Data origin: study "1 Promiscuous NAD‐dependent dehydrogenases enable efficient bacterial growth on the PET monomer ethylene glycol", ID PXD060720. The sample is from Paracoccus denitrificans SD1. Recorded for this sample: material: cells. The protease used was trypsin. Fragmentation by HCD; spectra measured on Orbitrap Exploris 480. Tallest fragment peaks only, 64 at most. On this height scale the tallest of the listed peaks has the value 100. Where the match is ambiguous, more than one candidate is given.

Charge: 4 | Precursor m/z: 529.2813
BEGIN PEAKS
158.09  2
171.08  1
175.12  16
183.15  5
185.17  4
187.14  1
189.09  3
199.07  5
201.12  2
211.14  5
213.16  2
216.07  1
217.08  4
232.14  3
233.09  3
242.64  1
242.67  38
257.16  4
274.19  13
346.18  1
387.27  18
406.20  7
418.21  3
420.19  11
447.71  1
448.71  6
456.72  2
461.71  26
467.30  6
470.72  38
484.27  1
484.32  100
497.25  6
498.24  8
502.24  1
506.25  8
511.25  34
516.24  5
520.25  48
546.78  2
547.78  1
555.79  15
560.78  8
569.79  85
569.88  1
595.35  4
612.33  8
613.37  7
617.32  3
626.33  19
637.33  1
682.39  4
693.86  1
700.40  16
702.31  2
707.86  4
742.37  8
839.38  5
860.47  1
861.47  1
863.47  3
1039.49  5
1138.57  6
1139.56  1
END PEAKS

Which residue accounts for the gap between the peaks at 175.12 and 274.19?
Observed 99.07, residue mass 99.07, matched to valine (V).

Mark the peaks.
158.09 (y1-NH3), 175.12 (y1), 183.15 (internal PL-CO), 185.17 (internal VI-CO), 189.09 (internal SE-CO), 199.07 (internal SE-H2O), 201.12 (internal TV), 211.14 (internal PL), 213.16 (internal VI), 217.08 (internal SE), 242.67 (y4^2), 257.16 (y2-NH3), 274.19 (y2), 387.27 (y3), 420.19 (b6^2), 461.71 (b7-H2O^2), 467.30 (y4-NH3), 470.72 (b7^2), 484.32 (y4), 511.25 (b8-H2O^2), 516.24 (b4), 520.25 (b8^2), 560.78 (b9-H2O^2), 569.79 (b9^2), 595.35 (y5-H2O), 613.37 (y5), 617.32 (b10-H2O^2), 626.33 (b10^2), 682.39 (y6-H2O), 700.40 (y6), 702.31 (b5), 707.86 (b11^2), 742.37 (b12-H2O^2), 839.38 (b6), 863.47 (y7), 1039.49 (b8)

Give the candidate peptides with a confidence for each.
ERTEWHTVVIYSEPLVR
Assignment confidence: 0.99

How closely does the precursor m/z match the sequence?
theoretical_mz=529.2812; error=+0.2 ppm.

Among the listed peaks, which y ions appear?
y1, y2, y3, y4, y5, y6 and y7.

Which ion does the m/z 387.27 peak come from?
Peak m/z 387.27 -> y3: the last 3 residues (LVR), charge 1+.

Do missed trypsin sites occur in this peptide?
1, after R2.